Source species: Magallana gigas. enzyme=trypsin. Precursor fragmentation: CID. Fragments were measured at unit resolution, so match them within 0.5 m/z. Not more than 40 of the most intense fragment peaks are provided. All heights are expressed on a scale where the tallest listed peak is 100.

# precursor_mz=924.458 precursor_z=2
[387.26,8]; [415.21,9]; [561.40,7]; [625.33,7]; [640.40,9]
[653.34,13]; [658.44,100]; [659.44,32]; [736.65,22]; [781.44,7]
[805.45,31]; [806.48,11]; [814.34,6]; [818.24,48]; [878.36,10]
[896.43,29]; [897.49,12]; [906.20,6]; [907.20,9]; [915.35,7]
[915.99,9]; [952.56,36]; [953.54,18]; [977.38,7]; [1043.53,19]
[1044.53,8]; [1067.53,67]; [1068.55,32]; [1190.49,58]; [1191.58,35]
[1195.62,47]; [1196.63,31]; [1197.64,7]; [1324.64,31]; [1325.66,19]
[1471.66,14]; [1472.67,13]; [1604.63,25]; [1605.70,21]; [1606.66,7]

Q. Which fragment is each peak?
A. y5 (561.40); a6 (625.33); y6-H2O (640.40); b6 (653.34); y6 (658.44); y6 M+1 (659.44); y12 2+ (736.65); b7 (781.44); y7 (805.45); y7 M+1 (806.48); y13 2+ (818.24); b8-H2O (878.36); b8 (896.43); b8 M+1 (897.49); prec-H2O 2+ (915.35); y8 (952.56); y8 M+1 (953.54); b9 (1043.53); b9 M+1 (1044.53); y9 (1067.53); y9 M+1 (1068.55); b10 (1190.49); b10 M+1 (1191.58); y10 (1195.62); y10 M+1 (1196.63); y11 (1324.64); y11 M+1 (1325.66); y12 (1471.66); y12 M+1 (1472.67); b14 (1604.63); b14 M+1 (1605.70)

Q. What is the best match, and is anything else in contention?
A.
1) GGVYFEKDFFPGPYPK [99%]

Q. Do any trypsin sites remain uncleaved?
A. After K7; 1 in total.